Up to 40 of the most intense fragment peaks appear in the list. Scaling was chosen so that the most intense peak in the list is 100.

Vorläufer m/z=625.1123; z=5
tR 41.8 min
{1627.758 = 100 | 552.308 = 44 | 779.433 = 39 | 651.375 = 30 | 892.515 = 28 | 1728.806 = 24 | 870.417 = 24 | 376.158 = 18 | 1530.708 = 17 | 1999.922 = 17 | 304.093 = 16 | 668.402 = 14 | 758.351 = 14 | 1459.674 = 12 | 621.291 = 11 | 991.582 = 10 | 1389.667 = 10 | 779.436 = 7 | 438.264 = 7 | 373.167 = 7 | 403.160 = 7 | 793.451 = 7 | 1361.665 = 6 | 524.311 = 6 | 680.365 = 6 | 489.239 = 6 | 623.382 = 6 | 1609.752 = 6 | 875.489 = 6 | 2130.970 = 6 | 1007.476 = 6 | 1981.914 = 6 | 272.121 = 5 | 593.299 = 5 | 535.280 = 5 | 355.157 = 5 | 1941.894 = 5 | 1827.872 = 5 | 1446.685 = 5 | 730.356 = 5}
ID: VPLGANVQIVMGDVTPASDLHHPFHLHGY, probability 0.99
Precursor error: -11.3 ppm; Intensity explained: 79%; Cleavages seen: 16 of 28; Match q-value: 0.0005; Protein: Laccase BP76 (A0A0S3AND7); Measured neutral mass: 3120.525 Da; Peptide ends: one end was not made by the enzyme; Order not shown by the fragments: V1-A5, G12-D13, S18-H21, P23-H25, H27-Y29
Identified fragments: {"GDV internal": 272.12, "MGD internal": 304.09, "GDVT internal": 373.17, "y3": 376.16, "VMGD internal": 403.16, "b5": 438.26, "y4": 489.24, "a6": 524.31, "b6-NH3": 535.28, "b6": 552.31, "PASDLH internal": 621.29, "a7": 623.38, "b7": 651.38, "b8": 779.44, "y7": 870.42, "b9-NH3": 875.49, "b9": 892.52, "b10": 991.58, "y8": 1007.48, "y12": 1459.67, "y13": 1530.71, "y14-H2O": 1609.75, "y14": 1627.76, "y15": 1728.81, "y16": 1827.87, "y18-H2O": 1981.91, "y18": 1999.92, "y19": 2130.97}

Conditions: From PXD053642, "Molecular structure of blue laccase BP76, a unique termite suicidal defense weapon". Taxonomy: Neocapritermes taracua. The study determines the structure of the native blue laccase BP76 that termite workers store externally for suicidal colony defence. A single LC-MS/MS run of digested purified protein was used to characterise the modification product of a K189–C292 crosslink and to confirm suspected sequence mutations. Cleaved with trypsin. Analysis was carried out on timsTOF SCP.